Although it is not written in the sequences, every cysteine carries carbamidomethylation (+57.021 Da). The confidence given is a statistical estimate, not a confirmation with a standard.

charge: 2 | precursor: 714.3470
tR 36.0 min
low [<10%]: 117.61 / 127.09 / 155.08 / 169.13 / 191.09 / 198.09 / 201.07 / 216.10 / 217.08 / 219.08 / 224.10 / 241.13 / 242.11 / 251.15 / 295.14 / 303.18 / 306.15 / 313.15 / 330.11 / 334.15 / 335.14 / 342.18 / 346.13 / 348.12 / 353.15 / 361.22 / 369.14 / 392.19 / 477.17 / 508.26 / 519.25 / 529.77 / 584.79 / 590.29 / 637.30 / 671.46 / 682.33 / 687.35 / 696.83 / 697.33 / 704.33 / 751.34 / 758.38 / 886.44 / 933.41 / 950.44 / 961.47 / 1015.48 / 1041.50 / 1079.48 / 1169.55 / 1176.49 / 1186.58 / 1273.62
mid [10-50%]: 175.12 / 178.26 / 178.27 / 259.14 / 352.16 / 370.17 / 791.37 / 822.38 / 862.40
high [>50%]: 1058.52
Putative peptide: GPSQPVASNASEAGR [almost certain]
Molecular formula: C57H94N20O23; Theoretical neutral mass: 1426.6801 Da; Mass error: -0.4 ppm; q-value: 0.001; Observed mass: 1426.679 Da; Termini: one end was not made by the enzyme; Residues the ladder does not order: G1-P2, S11-E12, A13-G14
Fragment annotation:
a2	127.09
b2	155.08
y1	175.12
internal SQ-H2O	198.09
internal SQ	216.10
internal SE	217.08
b3-H2O	224.10
b3	242.11
internal PSQ-H2O	295.14
y3	303.18
internal PSQ	313.15
a4	342.18
b4-H2O	352.16
b4-NH3	353.15
b4	370.17
y5	519.25
y11^2	529.77
y12-H2O^2	584.79
y6	590.29
y7	704.33
y8	791.37
y9	862.40
y10	961.47
y11-NH3	1041.50
y11	1058.52
y12-NH3	1169.55
y12	1186.58
y13	1273.62

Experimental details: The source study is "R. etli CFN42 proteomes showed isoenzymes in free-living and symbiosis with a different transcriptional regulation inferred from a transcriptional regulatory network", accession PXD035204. The sample comes from Rhizobium etli CFN 42. Conditions of this sample: strain: CFN42; material: free-living cells; setting: free-living culture; time: 6 h growth; medium: minimal medium with ammonium chloride and succinate. The sample was digested using trypsin. Instrument used: LTQ. Fragmentation used: HCD.